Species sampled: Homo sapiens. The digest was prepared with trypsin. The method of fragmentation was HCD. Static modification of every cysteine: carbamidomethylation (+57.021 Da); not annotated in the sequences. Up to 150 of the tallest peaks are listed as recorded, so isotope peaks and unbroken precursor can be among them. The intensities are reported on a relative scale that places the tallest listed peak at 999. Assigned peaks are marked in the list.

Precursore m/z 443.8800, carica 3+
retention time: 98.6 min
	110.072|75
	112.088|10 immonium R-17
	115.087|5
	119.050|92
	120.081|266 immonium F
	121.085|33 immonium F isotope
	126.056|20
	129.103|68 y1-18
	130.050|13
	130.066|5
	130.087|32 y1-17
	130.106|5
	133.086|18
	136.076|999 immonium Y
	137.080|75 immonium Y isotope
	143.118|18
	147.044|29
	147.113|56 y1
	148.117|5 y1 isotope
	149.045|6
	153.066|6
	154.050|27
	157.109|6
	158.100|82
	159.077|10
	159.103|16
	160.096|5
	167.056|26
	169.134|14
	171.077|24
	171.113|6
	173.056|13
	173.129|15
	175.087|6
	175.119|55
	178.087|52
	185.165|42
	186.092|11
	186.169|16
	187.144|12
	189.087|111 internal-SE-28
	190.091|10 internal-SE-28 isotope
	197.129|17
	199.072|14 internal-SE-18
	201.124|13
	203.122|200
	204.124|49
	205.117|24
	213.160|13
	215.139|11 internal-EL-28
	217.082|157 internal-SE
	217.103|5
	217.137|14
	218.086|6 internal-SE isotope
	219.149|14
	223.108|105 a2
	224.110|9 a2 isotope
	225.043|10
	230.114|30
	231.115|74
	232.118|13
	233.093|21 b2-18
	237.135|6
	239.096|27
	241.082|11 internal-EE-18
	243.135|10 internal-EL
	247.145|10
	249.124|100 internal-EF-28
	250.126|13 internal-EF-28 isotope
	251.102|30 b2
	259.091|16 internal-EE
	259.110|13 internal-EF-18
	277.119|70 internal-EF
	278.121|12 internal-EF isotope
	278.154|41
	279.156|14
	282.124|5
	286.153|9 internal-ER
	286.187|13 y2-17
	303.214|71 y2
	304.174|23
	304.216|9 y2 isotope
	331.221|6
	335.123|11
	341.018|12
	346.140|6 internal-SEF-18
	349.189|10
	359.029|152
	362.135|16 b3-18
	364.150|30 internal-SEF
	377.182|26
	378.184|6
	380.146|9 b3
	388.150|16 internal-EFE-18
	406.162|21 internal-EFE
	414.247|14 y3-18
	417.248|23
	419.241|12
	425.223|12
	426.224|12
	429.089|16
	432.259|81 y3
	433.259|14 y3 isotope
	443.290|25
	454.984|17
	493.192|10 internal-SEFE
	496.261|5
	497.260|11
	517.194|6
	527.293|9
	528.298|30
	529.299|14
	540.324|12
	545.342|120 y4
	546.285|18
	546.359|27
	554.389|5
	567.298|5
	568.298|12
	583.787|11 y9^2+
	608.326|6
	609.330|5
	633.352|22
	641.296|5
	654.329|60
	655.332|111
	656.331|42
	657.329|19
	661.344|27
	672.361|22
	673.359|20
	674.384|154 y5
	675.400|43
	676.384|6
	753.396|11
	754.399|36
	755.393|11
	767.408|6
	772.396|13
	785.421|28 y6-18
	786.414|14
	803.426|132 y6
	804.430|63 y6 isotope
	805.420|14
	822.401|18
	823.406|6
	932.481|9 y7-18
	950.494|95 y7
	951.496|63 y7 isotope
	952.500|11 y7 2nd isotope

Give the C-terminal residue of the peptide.
Lysine, i.e. K.

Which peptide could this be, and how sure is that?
{"YSEFEELERK": "90%"}

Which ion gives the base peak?
The identity of the m/z 136.076 peak is immonium Y: the immonium ion of tyrosine.

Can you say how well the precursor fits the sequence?
The mass error is -5.0 ppm, as the calculated m/z is 443.8822.